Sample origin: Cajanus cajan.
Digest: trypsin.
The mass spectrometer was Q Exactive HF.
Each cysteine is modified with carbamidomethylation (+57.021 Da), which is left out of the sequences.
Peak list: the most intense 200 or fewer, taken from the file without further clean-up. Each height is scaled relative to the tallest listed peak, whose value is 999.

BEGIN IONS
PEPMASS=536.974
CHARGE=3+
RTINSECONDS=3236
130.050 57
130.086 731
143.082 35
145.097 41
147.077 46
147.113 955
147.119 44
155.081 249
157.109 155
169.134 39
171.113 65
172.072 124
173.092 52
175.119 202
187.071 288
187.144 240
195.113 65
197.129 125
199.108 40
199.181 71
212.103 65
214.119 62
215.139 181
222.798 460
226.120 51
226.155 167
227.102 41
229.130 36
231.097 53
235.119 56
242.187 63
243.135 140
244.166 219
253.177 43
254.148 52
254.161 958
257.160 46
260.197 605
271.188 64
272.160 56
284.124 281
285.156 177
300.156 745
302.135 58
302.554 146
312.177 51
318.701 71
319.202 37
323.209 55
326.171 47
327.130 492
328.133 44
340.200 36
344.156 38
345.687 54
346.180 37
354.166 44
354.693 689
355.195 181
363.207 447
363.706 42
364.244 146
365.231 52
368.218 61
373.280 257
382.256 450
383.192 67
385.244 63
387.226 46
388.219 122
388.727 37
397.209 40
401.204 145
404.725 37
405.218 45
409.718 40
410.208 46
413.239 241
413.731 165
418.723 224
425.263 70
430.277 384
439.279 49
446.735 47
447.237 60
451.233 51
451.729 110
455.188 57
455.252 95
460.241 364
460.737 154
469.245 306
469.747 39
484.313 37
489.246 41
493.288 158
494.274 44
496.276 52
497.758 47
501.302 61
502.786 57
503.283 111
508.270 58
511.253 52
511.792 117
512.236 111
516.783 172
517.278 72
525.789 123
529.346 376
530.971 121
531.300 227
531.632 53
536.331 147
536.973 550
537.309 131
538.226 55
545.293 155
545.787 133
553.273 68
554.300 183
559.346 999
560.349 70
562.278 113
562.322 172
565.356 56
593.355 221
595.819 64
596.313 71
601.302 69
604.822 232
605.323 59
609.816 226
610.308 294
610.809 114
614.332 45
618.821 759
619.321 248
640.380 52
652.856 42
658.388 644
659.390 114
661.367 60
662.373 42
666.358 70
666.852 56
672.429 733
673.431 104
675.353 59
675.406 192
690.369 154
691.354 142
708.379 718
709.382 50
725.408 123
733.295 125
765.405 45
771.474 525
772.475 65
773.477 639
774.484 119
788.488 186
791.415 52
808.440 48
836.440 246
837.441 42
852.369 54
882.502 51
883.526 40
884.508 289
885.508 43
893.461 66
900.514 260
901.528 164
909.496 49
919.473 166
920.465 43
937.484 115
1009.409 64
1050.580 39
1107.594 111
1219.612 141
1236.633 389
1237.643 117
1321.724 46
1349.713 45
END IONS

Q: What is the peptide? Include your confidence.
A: RPKPGGDQTLGELLK [almost certain]

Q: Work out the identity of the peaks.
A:
559.346 → y5
254.161 → b2
147.113 → y1
618.821 → b12^2
300.156 → int LGE
672.429 → y6
130.086 → y1-NH3
708.379 → b7
354.693 → b7^2
773.477 → y7
260.197 → y2
536.973 → parent^3
327.130 → int PGGD
382.256 → b3
1236.633 → b12
460.241 → b9-H2O^2
469.245 → b9^2
610.308 → b12-NH3^2
884.508 → y8-NH3
187.071 → int GE
373.280 → y3
155.081 → int PG
619.321 → b12^2 13C
836.440 → b8
413.239 → int LGEL
187.144 → y3^2
531.300 → parent-NH3^3
609.816 → b12-H2O^2
418.723 → b8^2
593.355 → b6
554.300 → b11^2
355.195 → b7^2 13C
215.139 → int TL
516.783 → b10-H2O^2
226.155 → int PK
919.473 → b9-H2O
545.293 → b11-H2O^2
690.369 → b7-H2O
364.244 → b3-H2O
401.204 → int TLGE
691.354 → b7-NH3
1219.612 → b12-NH3
243.135 → int EL
545.787 → b11-NH3^2
537.309 → parent^3 13C
197.129 → int TL-H2O
525.789 → b10^2
530.971 → parent-H2O^3
774.484 → y7 13C
1237.643 → b12 13C
937.484 → b9
610.809 → b12-NH3^2 13C
1107.594 → b11
673.431 → y6 13C
517.278 → b10-NH3^2
560.349 → y5 13C
666.358 → b13-H2O^2
212.103 → int PGG
171.113 → int LG
242.187 → y2-H2O
455.188 → int PGGDQ
565.356 → a6
272.160 → int TLG
323.209 → int PKP
345.687 → b7-H2O^2
531.632 → parent-NH3^3 13C
254.148 → int TLG-H2O
365.231 → b3-NH3
709.382 → b7 13C
909.496 → a9
808.440 → a8
1321.724 → a13
410.208 → b8-NH3^2
614.332 → y12^2
1349.713 → b13
328.133 → int PGGD 13C
885.508 → y8-NH3 13C
837.441 → b8 13C
409.718 → b8-H2O^2
883.526 → y8-H2O
469.747 → b9^2 13C
346.180 → b7-NH3^2
484.313 → y4-H2O
340.200 → int KPGG

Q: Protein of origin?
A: Phospholipase D (KK1_000207, A0A151SH51), residues 244 to 258; number of other genes with the same peptide: 1.